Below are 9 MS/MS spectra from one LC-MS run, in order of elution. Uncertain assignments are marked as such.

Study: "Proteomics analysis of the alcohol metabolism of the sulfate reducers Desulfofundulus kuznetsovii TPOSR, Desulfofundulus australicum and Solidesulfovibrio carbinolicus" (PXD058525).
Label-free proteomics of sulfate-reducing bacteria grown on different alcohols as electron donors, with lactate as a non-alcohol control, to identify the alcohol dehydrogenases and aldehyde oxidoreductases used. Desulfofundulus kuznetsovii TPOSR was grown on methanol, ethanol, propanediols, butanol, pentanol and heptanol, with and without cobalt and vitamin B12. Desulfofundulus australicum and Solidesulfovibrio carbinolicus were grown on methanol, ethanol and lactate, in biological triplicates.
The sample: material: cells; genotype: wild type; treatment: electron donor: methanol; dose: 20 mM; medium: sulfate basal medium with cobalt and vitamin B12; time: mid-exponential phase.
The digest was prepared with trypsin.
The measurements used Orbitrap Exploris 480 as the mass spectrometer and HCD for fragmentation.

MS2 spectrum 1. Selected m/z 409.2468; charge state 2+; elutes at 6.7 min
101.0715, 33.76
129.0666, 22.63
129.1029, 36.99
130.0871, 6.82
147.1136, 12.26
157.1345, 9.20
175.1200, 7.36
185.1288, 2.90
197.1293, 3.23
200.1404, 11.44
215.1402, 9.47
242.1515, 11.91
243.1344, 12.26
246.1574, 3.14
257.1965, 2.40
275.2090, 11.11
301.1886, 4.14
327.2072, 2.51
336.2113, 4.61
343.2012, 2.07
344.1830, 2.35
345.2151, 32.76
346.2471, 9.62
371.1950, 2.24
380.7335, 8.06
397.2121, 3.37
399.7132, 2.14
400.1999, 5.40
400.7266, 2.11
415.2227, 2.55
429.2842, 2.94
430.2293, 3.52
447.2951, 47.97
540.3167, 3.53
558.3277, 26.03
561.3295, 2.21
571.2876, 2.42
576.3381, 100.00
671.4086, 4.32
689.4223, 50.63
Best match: GAIETAKK
Posterior probability: 99%
Precursor error: +10.4 ppm
Fragment assignments: 147.1136 [y1+], 275.2090 [y2+], 346.2471 [y3+], 447.2951 [y4+], 576.3381 [y5+], 689.4223 [y6+], 345.2151 [y6++], 380.7335 [y7++], 129.0666 [b2+], 242.1515 [b3+], 371.1950 [b4+], 129.1029 [y1-H2O+], 130.0871 [y1-NH3+], 257.1965 [y2-H2O+], 429.2842 [y4-H2O+], 558.3277 [y5-H2O+], 671.4086 [y6-H2O+], 336.2113 [y6-H2O++], 101.0715 [a2+], 343.2012 [a4+], 157.1345 [internal-AI-CO], 185.1288 [internal-AI], 200.1404 [internal-AK], 215.1402 [internal-IE-CO], 243.1344 [internal-IE], 301.1886 [internal-TAK], 344.1830 [internal-IET], 415.2227 [internal-AIET], 430.2293 [internal-ETAK]

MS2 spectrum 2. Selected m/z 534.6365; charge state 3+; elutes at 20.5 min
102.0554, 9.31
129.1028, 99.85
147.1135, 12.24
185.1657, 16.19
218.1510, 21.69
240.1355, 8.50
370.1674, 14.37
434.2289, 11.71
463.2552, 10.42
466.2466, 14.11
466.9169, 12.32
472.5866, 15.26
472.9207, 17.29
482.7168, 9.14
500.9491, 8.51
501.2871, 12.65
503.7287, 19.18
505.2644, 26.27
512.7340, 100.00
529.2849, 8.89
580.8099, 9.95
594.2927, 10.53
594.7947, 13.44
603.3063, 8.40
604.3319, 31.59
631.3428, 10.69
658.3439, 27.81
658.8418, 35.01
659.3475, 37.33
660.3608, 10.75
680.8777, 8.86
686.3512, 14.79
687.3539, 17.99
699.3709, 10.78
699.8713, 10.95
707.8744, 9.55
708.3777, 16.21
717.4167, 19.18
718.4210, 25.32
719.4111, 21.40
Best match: QIVTLAEKTTDQVR
Posterior probability: 60%
Fragment assignments: 580.8099 [y10++], 631.3428 [y11++], 680.8777 [y12++], 102.0554 [immonium E]

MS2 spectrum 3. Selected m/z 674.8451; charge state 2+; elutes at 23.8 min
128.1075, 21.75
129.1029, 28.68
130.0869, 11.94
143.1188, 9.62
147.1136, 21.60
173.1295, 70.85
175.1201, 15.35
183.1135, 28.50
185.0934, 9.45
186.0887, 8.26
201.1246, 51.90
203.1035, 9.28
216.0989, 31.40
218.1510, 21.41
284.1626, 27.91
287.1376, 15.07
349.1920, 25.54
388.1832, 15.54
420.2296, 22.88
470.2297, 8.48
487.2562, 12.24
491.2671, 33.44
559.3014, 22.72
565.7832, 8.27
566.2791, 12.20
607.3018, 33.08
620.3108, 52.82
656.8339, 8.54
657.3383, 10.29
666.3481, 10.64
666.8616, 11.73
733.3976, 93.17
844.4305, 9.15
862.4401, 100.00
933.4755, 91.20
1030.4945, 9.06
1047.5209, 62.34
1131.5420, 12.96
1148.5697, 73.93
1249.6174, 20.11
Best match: VTTNAELEAAMAK
Posterior probability: 99%
Precursor error: +3.9 ppm
Fragment assignments: 147.1136 [y1+], 218.1510 [y2+], 349.1920 [y3+], 420.2296 [y4+], 491.2671 [y5+], 620.3108 [y6+], 733.3976 [y7+], 862.4401 [y8+], 933.4755 [y9+], 1047.5209 [y10+], 1148.5697 [y11+], 1249.6174 [y12+], 201.1246 [b2+], 487.2562 [b5+], 1131.5420 [b11+], 129.1029 [y1-H2O+], 130.0869 [y1-NH3+], 844.4305 [y8-H2O+], 1030.4945 [y10-NH3+], 565.7832 [y11-H2O++], 566.2791 [y11-NH3++], 183.1135 [b2-H2O+], 284.1626 [b3-H2O+], 470.2297 [b5-NH3+], 173.1295 [a2+], 185.0934 [internal-TT-H2O], 186.0887 [internal-NA], 203.1035 [internal-TT], 216.0989 [internal-TN], 287.1376 [internal-TNA], 388.1832 [internal-TTNA]

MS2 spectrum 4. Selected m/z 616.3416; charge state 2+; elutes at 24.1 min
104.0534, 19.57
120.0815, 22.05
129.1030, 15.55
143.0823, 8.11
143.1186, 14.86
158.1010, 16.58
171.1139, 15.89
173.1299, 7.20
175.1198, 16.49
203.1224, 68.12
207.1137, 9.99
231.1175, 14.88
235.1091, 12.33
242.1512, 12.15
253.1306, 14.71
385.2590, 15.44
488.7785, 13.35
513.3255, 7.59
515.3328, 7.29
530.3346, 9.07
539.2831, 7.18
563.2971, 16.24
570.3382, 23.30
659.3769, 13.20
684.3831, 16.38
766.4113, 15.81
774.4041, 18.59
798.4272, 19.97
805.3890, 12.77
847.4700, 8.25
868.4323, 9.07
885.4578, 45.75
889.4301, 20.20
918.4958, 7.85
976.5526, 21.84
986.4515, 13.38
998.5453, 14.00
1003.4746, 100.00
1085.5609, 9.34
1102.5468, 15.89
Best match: EALASATALATGR
Posterior probability: 75%
Not ruled out: ALEAM[+15.9949]GILEIR 10%
The fragments do not clearly separate these candidates.
Fragment assignments for the first candidate: 175.1198 [y1+], 847.4700 [y9+], 918.4958 [y10+], 570.3382 [y6-H2O+]
Apparently also in the isolation window: MVNDDELLER (2+, m/z 617.30): 231.1175 [b2+], 659.3769 [y5+], 774.4041 [y6+], 889.4301 [y7+], 1003.4746 [y8+]

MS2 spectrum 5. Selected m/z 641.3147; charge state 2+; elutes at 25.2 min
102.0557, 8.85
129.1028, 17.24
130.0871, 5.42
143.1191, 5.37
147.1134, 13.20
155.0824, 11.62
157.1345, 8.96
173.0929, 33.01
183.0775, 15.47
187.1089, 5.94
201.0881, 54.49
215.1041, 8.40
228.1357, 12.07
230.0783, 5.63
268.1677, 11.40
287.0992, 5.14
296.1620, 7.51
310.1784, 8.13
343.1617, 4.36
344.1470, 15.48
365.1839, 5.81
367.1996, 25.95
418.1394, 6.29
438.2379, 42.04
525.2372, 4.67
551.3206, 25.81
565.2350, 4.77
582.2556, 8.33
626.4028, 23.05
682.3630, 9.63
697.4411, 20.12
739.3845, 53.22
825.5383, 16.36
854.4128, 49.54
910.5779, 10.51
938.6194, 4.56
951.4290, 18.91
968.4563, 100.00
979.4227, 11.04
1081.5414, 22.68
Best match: EAINDGMIAGYK
Posterior probability: 99%
Precursor error: +6.0 ppm
Fragment assignments: 147.1134 [y1+], 310.1784 [y2+], 367.1996 [y3+], 438.2379 [y4+], 551.3206 [y5+], 682.3630 [y6+], 739.3845 [y7+], 854.4128 [y8+], 968.4563 [y9+], 1081.5414 [y10+], 201.0881 [b2+], 129.1028 [y1-H2O+], 130.0871 [y1-NH3+], 951.4290 [y9-NH3+], 183.0775 [b2-H2O+], 296.1620 [b3-H2O+], 525.2372 [b5-H2O+], 582.2556 [b6-H2O+], 102.0557 [a1+], 173.0929 [a2+], 228.1357 [internal-IN], 230.0783 [internal-ND], 287.0992 [internal-NDG], 343.1617 [internal-IND], 418.1394 [internal-NDGM]

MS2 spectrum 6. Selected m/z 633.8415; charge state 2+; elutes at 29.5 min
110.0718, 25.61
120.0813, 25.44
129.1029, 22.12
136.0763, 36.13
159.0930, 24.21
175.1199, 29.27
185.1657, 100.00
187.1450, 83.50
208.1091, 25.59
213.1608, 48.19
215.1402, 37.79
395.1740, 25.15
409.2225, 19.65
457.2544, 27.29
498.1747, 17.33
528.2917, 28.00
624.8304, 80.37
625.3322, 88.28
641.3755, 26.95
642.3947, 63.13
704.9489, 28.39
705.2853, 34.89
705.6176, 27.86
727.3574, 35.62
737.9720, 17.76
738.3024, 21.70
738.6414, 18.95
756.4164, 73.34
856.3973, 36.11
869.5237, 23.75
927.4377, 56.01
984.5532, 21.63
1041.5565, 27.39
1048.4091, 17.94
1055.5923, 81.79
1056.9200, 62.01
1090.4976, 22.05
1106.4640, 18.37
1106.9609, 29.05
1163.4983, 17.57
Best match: QPWVDLAGPAGR
Posterior probability: 90%
Precursor error: +13.2 ppm
Fragment assignments: 175.1199 [y1+], 457.2544 [y5+], 528.2917 [y6+], 641.3755 [y7+], 1041.5565 [y10+], 208.1091 [b2-H2O+], 395.1740 [b3-NH3+], 624.8304 [precursor-H2O++], 159.0930 [immonium W], 625.3322 [precursor-H2O++ isotope]

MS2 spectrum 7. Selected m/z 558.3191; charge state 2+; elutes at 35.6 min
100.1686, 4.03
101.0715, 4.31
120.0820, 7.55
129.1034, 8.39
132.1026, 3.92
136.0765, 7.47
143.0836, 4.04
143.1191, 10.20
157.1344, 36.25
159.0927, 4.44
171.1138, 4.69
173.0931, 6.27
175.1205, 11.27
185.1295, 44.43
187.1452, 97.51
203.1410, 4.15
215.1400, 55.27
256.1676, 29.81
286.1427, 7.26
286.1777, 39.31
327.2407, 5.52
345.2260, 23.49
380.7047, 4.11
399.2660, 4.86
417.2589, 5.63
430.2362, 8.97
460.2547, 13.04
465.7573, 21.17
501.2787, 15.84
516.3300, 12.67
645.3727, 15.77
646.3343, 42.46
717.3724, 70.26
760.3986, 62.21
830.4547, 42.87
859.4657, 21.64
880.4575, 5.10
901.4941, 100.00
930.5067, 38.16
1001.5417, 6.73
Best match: TLALAWDIGR
Posterior probability: 99%
Precursor error: +9.1 ppm
Fragment assignments: 175.1205 [y1+], 345.2260 [y3+], 460.2547 [y4+], 646.3343 [y5+], 717.3724 [y6+], 830.4547 [y7+], 901.4941 [y8+], 215.1400 [b2+], 286.1777 [b3+], 399.2660 [b4+], 187.1452 [a2+], 143.1191 [internal-IG-CO], 157.1344 [internal-LA-CO], 171.1138 [internal-IG], 185.1295 [internal-LA], 256.1676 [internal-ALA], 286.1427 [internal-DIG], 159.0927 [immonium W]

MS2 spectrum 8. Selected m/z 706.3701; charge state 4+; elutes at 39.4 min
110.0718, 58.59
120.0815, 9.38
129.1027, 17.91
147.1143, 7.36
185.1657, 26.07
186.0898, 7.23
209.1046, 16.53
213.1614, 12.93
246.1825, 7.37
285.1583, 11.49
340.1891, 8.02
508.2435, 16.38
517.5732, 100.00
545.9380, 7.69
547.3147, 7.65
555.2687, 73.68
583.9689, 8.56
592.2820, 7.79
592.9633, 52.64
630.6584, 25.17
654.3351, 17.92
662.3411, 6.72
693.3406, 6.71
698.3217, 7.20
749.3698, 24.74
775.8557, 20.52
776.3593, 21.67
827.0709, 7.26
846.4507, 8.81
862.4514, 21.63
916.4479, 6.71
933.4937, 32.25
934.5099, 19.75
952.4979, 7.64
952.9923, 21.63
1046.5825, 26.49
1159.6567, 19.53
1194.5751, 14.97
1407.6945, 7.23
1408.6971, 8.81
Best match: HAAEFGRAEVDTEHLLLALSDSDVVK
Posterior probability: 90%
Precursor error: +9.4 ppm
Fragment assignments: 147.1143 [y1+], 246.1825 [y2+], 547.3147 [y5+], 662.3411 [y6+], 749.3698 [y7+], 862.4514 [y8+], 933.4937 [y9+], 1046.5825 [y10+], 1159.6567 [y11+], 209.1046 [b2+], 592.2820 [b11++], 775.8557 [b14++], 517.5732 [b14+++], 555.2687 [b15+++], 592.9633 [b16+++], 630.6584 [b17+++], 654.3351 [b18+++], 129.1027 [y1-H2O+], 698.3217 [b13-H2O++], 110.0718 [immonium H], 120.0815 [immonium F], 776.3593 [b14++ isotope]

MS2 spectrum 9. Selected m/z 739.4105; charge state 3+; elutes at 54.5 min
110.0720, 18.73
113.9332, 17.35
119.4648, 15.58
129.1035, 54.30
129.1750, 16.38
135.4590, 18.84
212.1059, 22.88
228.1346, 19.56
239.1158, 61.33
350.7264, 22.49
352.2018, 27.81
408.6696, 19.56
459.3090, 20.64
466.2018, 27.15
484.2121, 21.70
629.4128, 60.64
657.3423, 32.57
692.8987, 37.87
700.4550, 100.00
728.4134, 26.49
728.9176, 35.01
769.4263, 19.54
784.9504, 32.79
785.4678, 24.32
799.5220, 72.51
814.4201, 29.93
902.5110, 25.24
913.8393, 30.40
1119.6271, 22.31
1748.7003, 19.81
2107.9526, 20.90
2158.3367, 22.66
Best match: QGLDSFLALEEDVVAGLGVKR
Posterior probability: 90%
Precursor error: +11.2 ppm
Fragment assignments: 459.3090 [y4+], 629.4128 [y6+], 700.4550 [y7+], 350.7264 [y7++], 799.5220 [y8+], 692.8987 [y13++], 728.4134 [y14++], 784.9504 [y15++], 484.2121 [b5-NH3+], 814.4201 [b8-H2O+], 228.1346 [internal-VAG], 728.9176 [y14++ isotope]